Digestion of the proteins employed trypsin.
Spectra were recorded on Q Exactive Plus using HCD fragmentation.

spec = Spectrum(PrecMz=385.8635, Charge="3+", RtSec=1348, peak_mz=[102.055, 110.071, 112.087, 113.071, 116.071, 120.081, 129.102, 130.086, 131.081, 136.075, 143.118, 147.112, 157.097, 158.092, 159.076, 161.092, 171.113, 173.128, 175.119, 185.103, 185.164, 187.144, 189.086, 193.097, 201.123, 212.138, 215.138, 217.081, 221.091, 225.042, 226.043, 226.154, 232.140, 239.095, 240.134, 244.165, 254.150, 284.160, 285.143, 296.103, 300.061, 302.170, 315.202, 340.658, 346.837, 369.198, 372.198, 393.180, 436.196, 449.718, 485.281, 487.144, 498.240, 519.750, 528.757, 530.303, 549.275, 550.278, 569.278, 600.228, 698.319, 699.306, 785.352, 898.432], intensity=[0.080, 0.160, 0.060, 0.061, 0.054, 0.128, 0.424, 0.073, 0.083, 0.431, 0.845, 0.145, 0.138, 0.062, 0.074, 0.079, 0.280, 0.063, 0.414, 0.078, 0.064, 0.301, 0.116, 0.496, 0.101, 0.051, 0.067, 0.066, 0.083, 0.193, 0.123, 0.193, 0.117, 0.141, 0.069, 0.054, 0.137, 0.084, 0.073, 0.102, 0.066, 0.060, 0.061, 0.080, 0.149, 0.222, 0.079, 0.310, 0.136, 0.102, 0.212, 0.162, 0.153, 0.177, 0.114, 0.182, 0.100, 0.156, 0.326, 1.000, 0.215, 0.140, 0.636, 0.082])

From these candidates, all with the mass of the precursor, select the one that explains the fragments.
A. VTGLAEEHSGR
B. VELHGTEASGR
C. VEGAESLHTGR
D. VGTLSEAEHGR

Select D (VGTLSEAEHGR). b and y ion matches: 8 for A, 4 for B, 3 for C and 14 for D.

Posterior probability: 0.99
Ion assignments: 102.055 is imm(E) | 110.071 is imm(H) | 112.087 is imm(R-NH3) | 129.102 is a2 | 157.097 is b2 | 158.092 is y1-NH3 | 175.119 is y1 | 185.103 is y3^2+ | 232.140 is y2 | 240.134 is b3-H2O | 284.160 is int(TLS-H2O) | 285.143 is y5^2+ | 302.170 is int(TLS) | 340.658 is y6-H2O^2+ | 369.198 is y3 | 393.180 is y7^2+ | 449.718 is y8^2+ | 498.240 is y4 | 519.750 is y10-H2O^2+ | 528.757 is y10^2+ | 569.278 is y5 | 698.319 is y6 | 785.352 is y7 | 898.432 is y8